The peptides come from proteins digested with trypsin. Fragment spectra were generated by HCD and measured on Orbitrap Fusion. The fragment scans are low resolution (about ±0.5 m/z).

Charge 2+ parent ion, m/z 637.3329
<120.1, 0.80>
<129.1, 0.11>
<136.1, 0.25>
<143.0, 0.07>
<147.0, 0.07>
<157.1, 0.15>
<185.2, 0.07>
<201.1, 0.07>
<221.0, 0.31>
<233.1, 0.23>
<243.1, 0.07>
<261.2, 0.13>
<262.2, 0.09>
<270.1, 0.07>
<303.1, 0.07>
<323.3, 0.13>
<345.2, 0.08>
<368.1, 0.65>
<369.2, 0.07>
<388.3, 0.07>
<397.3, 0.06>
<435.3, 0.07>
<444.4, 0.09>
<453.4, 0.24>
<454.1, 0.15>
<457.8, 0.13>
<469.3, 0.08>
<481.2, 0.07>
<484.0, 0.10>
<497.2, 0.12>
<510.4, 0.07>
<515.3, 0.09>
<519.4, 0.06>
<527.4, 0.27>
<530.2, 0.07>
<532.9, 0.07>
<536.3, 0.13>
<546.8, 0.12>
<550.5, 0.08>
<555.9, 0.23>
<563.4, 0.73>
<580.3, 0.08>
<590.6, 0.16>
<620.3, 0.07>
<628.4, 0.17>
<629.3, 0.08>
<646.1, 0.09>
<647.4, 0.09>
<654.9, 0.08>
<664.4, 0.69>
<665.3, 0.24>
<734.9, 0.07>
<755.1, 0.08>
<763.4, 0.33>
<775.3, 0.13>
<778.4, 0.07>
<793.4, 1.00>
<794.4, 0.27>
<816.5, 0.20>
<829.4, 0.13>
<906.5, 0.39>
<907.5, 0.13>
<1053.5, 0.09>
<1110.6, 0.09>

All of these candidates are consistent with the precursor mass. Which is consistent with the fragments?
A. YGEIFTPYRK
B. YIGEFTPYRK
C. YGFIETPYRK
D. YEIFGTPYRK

The answer is C. b and y ions that find a matching peak: 9 for A, 6 for B, 15 for C and 6 for D.

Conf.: very strong, 99%
Matched peaks: {"immonium F": 120.1, "y1-H2O": 129.1, "y1": 147.0, "b2": 221.0, "y2": 303.1, "b3": 368.1, "b3 13C": 369.2, "y6-H2O 2+": 388.3, "y6 2+": 397.3, "b4": 481.2, "y8 2+": 527.4, "y9-H2O 2+": 546.8, "y4": 563.4, "prec-H2O 2+": 628.4, "y5": 664.4, "y5 13C": 665.3, "y6-H2O": 775.3, "y6": 793.4, "y6 13C": 794.4, "y7": 906.5, "y7 13C": 907.5, "y8": 1053.5, "y9": 1110.6}